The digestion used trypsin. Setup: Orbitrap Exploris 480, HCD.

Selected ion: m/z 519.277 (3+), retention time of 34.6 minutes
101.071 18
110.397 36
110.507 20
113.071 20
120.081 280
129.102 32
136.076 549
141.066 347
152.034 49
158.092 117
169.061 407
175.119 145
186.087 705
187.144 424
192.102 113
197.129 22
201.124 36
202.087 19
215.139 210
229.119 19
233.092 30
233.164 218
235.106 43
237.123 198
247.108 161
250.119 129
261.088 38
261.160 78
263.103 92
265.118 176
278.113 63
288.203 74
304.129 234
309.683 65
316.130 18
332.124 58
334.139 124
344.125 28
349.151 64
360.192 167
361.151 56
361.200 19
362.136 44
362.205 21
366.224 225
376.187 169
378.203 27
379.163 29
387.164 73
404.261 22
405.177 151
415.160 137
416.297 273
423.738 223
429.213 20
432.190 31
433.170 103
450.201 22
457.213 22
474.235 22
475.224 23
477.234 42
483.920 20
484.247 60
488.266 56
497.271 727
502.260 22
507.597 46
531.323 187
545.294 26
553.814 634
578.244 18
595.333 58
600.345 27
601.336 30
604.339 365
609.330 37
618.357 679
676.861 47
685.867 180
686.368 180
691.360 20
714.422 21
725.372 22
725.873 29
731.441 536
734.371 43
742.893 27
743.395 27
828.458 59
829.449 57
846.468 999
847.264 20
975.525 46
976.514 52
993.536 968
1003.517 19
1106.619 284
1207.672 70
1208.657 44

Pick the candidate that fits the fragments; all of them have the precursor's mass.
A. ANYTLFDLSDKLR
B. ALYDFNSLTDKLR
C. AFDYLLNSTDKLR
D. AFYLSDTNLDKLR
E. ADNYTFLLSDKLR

Answer: A

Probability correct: 0.99
Fragment annotation: 120.08 imm(F) | 136.08 imm(Y) | 158.09 a2 | 169.06 b2-NH3 | 175.12 y1 | 186.09 b2 | 187.14 internal-TL-CO | 197.13 internal-TL-H2O | 201.12 internal-LS | 215.14 internal-TL | 229.12 internal-DL | 233.16 internal-LF-CO | 235.11 internal-FD-CO | 237.12 internal-YT-CO | 247.11 internal-YT-H2O | 250.12 internal-NY-CO | 261.16 internal-LF | 263.10 internal-FD | 265.12 internal-YT | 278.11 internal-NY | 288.20 y2 | 309.68 y5^2+ | 332.12 b3-NH3 | 349.15 b3 | 360.19 internal-YTL-H2O | 361.15 internal-NYT-H2O | 362.21 internal-TLF | 366.22 y6^2+ | 376.19 internal-LFD | 378.20 internal-YTL | 379.16 internal-NYT | 416.30 y3 | 423.74 y7^2+ | 432.19 b4-H2O | 433.17 b4-NH3 | 450.20 b4 | 477.23 internal-TLFD | 488.27 y8-H2O^2+ | 497.27 y8^2+ | 531.32 y4 | 553.81 y9^2+ | 595.33 y10-H2O^2+ | 600.35 y5-H2O | 601.34 y5-NH3 | 604.34 y10^2+ | 618.36 y5 | 676.86 y11-H2O^2+ | 685.87 y11^2+ | 686.37 y11^2+ isotope | 731.44 y6 | 734.37 y12-NH3^2+ | 742.89 y12^2+ | 743.40 y12^2+ isotope | 828.46 y7-H2O | 846.47 y7 | 975.53 y8-H2O | 976.51 y8-NH3 | 993.54 y8 | 1106.62 y9 | 1207.67 y10